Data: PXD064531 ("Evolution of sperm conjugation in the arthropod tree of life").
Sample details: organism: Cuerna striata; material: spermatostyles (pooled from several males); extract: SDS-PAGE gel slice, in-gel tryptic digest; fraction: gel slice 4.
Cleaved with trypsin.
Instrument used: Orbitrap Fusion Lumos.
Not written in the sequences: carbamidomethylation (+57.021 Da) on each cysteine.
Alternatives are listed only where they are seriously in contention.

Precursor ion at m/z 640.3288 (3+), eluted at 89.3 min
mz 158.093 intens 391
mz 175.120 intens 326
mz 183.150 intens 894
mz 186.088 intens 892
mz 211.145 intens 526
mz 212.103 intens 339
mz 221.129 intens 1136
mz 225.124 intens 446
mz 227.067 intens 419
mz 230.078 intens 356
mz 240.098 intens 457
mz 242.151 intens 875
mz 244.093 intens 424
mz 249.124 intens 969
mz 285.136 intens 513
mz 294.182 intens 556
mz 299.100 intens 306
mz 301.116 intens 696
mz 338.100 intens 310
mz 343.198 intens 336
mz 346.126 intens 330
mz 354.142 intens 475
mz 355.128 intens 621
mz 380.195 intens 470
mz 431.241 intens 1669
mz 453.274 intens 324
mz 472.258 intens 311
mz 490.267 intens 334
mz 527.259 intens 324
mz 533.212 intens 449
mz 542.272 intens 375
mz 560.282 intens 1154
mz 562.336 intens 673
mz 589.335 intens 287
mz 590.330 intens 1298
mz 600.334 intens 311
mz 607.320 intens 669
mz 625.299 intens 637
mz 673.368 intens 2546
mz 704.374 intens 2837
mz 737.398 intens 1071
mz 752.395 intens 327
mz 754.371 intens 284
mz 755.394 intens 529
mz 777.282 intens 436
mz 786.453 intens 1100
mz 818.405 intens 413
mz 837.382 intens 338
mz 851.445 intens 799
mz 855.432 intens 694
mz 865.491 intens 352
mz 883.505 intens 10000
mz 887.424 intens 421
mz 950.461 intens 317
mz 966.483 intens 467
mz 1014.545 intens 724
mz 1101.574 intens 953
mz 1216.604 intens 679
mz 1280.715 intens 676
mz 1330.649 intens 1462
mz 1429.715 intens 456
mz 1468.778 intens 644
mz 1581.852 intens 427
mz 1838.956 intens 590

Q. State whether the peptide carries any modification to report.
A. Nope.

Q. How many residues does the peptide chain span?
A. The peptide has 16 residues.

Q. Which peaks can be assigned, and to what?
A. 183.150 = internal-PI-28 | 211.145 = internal-PI | 221.129 = internal-TF-28 | 225.124 = b2-17 | 230.078 = internal-ND | 242.151 = b2 | 249.124 = internal-TF | 285.136 = internal-HF | 294.182 = y2 | 343.198 = b3 | 380.195 = internal-IEH | 431.241 = y3 | 453.274 = internal-PIIE | 472.258 = b4-18 | 490.267 = b4 | 527.259 = internal-IEHF | 542.272 = y4-18 | 560.282 = y4 | 589.335 = b5 | 590.330 = internal-PIIEH | 673.368 = y5 | 737.398 = internal-PIIEHF | 786.453 = y6 | 818.405 = b7 | 865.491 = y7-18 | 883.505 = y7 | 887.424 = b8-18 | 1014.545 = y8 | 1101.574 = y9 | 1216.604 = y10 | 1330.649 = y11 | 1429.715 = y12

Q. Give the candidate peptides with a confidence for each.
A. IQTFVNDSMPIIEHFK
Conf.: 0.99

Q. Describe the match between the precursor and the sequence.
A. Theoretical m/z = 640.3292, thus error = -0.7 ppm.

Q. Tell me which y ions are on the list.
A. y2, y3, y4, y5, y6, y7, y8, y9, y10, y11 and y12.

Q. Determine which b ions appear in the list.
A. b2, b3, b4, b5 and b7.

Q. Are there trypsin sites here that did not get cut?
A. No missed cleavages.